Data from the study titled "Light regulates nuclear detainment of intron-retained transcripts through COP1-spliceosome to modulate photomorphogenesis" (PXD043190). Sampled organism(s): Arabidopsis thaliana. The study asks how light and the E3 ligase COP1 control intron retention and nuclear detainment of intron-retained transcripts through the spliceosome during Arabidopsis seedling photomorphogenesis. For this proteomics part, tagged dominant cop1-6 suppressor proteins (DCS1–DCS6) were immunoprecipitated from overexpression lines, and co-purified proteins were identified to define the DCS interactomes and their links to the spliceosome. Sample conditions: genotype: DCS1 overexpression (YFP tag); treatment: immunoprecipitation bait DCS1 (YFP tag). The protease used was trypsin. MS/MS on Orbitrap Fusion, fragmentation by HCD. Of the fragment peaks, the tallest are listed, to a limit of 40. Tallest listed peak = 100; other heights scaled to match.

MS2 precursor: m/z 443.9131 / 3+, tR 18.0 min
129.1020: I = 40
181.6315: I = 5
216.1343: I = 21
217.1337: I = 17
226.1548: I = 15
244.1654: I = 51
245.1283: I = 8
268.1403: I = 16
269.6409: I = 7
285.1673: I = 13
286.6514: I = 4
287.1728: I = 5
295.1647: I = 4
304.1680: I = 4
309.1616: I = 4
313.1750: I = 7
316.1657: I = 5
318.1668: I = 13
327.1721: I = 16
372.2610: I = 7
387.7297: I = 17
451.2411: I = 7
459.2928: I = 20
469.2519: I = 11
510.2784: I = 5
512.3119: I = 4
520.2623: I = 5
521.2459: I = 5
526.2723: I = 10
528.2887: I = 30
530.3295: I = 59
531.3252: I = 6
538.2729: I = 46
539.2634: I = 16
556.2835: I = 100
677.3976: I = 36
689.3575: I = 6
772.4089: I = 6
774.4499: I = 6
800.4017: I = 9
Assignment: QRPSSPFASKPK
Reliability: very strong
Next best: -
Intensity explained: 87%; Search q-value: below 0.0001; Measured neutral mass: 1328.717 Da; Stretches of unproven order: Q1-R2, P3-S4, P11-K12
Marked peaks:
| m/z | ion |
|---|---|
| 129.1020 | y1-H2O |
| 216.1343 | internal SK |
| 217.1337 | internal PF-CO |
| 226.1548 | y2-H2O |
| 244.1654 | y2 |
| 245.1283 | internal PF |
| 268.1403 | b2-NH3 |
| 269.6409 | b5-H2O^2+ |
| 285.1673 | b2 |
| 287.1728 | internal ASK |
| 316.1657 | internal PFA |
| 318.1668 | b6-H2O^2+ |
| 327.1721 | b6^2+ |
| 372.2610 | y3 |
| 387.7297 | y7^2+ |
| 451.2411 | b4-H2O |
| 459.2928 | y4 |
| 469.2519 | b4 |
| 528.2887 | a5 |
| 530.3295 | y5 |
| 538.2729 | b5-H2O |
| 556.2835 | b5 |
| 677.3976 | y6 |
| 772.4089 | a7 |
| 774.4499 | y7 |
| 800.4017 | b7 |